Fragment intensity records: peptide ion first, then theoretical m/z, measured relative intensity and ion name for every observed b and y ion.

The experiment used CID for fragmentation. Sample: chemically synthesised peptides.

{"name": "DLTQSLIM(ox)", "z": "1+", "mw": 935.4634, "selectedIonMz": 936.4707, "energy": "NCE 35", "msms": [[279.137, 3, "y2"], [330.166, 1, "b3"], [392.221, 4, "y3"], [458.225, 2, "b4"], [479.253, 13, "y4"], [545.257, 6, "b5"], [607.312, 16, "y5"], [658.341, 48, "b6"], [708.360, 15, "y6"], [771.425, 100, "b7"], [821.444, 1, "y7"]]}

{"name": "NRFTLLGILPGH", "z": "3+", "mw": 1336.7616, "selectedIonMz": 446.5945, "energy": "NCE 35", "msms": [[156.077, 5, "y1"], [212.121, 5, "y4^2"], [213.098, 2, "y2"], [268.663, 12, "y5^2"], [297.174, 36, "y6^2"], [310.151, 68, "y3"], [316.679, 3, "b5^2"], [353.716, 47, "y7^2"], [373.221, 73, "b6^2"], [401.732, 30, "b7^2"], [410.258, 2, "y8^2"], [418.220, 6, "b3"], [423.235, 100, "y4"], [458.274, 79, "b8^2"], [514.816, 63, "b9^2"], [519.267, 3, "b4"], [534.316, 2, "y10^2"], [536.319, 22, "y5"], [563.343, 2, "b10^2"], [591.853, 5, "b11^2"], [593.341, 89, "y6"], [612.367, 49, "y11^2"], [632.352, 48, "b5"], [706.425, 5, "y7"], [745.436, 27, "b6"], [802.457, 27, "b7"], [915.541, 10, "b8"]]}

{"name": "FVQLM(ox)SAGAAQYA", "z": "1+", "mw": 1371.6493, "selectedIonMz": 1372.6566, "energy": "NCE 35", "msms": [[488.287, 1, "b4"], [635.322, 2, "b5"], [651.310, 2, "y7"], [722.354, 4, "b6"], [738.342, 6, "y8"], [793.391, 13, "b7"], [850.413, 5, "b8"], [885.377, 8, "y9"], [921.450, 29, "b9"], [992.487, 37, "b10"], [998.461, 3, "y10"], [1120.546, 47, "b11"], [1126.520, 9, "y11"], [1283.609, 100, "b12"]]}

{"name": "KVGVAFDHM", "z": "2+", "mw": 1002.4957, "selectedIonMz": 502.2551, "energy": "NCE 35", "msms": [[150.058, 2, "y1"], [228.171, 8, "b2"], [285.192, 1, "b3"], [287.117, 16, "y2"], [384.261, 12, "b4"], [402.144, 7, "y3"], [427.730, 64, "b8^2"], [438.208, 3, "y8^2"], [455.298, 14, "b5"], [549.213, 11, "y4"], [602.366, 9, "b6"], [620.250, 39, "y5"], [717.393, 32, "b7"], [719.318, 7, "y6"], [776.340, 100, "y7"], [854.452, 14, "b8"], [875.408, 75, "y8"]]}

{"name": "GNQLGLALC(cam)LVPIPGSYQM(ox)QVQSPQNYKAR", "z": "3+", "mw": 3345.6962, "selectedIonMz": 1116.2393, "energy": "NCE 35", "msms": [[583.320, 2, "b6"], [654.357, 2, "b7"], [733.364, 3, "y12^2"], [767.441, 4, "b8"], [797.394, 1, "y13^2"], [876.469, 4, "y7"], [878.925, 2, "y14^2"], [922.441, 2, "y15^2"], [927.472, 3, "b9"], [950.952, 2, "y16^2"], [963.501, 4, "y8"], [999.479, 62, "y17^2"], [1040.556, 6, "b10"], [1056.021, 2, "y18^2"], [1091.559, 2, "y9"], [1104.547, 100, "y19^2"], [1139.624, 11, "b11"], [1154.081, 40, "y20^2"], [1210.623, 24, "y21^2"], [1236.677, 2, "b12"], [1290.639, 53, "y22^2"], [1347.181, 42, "y23^2"], [1349.761, 11, "b13"], [1382.699, 32, "y24^2"], [1439.241, 6, "y25^2"], [1467.752, 19, "y26^2"], [1524.294, 3, "y27^2"]]}

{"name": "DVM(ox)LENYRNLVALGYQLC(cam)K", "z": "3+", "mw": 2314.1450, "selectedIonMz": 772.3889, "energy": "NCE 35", "msms": [[274.647, 1, "y4^2"], [307.143, 18, "y2"], [362.138, 3, "b3"], [420.228, 15, "y3"], [441.231, 4, "y7^2"], [475.222, 1, "b4"], [476.750, 6, "y8^2"], [526.284, 3, "y9^2"], [548.286, 16, "y4"], [576.261, 5, "b9^2"], [582.826, 1, "y10^2"], [604.265, 5, "b5"], [632.803, 41, "b10^2"], [639.847, 3, "y11^2"], [682.337, 72, "b11^2"], [711.349, 43, "y5"], [717.898, 100, "y12^2"], [718.308, 50, "b6"], [768.371, 1, "y6"], [799.430, 2, "y13^2"], [802.909, 53, "b14^2"], [856.451, 4, "y14^2"], [881.455, 34, "y7"], [884.440, 17, "b15^2"], [920.972, 3, "y15^2"], [948.470, 19, "b16^2"], [952.492, 55, "y8"], [977.514, 6, "y16^2"], [1005.012, 46, "b17^2"], [1037.472, 2, "b8"], [1051.032, 3, "y17^2"], [1051.560, 19, "y9"], [1085.027, 69, "b18^2"], [1151.515, 2, "b9"], [1264.599, 5, "b10"], [1363.667, 6, "b11"], [1434.789, 5, "y12"], [1547.789, 4, "b13"]]}

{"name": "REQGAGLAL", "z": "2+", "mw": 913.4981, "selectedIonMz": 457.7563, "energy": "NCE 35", "msms": [[132.102, 2, "y1"], [203.139, 25, "y2"], [286.151, 1, "b2"], [316.223, 1, "y3"], [356.690, 16, "b7^2"], [373.245, 6, "y4"], [392.209, 100, "b8^2"], [414.210, 3, "b3"], [501.303, 2, "y6"], [542.268, 8, "b5"], [599.290, 3, "b6"], [712.374, 56, "b7"], [783.411, 32, "b8"]]}

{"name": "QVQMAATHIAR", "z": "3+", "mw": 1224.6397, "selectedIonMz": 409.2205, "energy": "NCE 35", "msms": [[246.156, 10, "y2"], [248.653, 14, "y4^2"], [299.177, 14, "y5^2"], [334.696, 100, "y6^2"], [359.240, 14, "y3"], [370.214, 71, "y7^2"], [435.734, 67, "y8^2"], [490.753, 14, "b9^2"], [496.299, 10, "y4"], [499.764, 29, "y9^2"]]}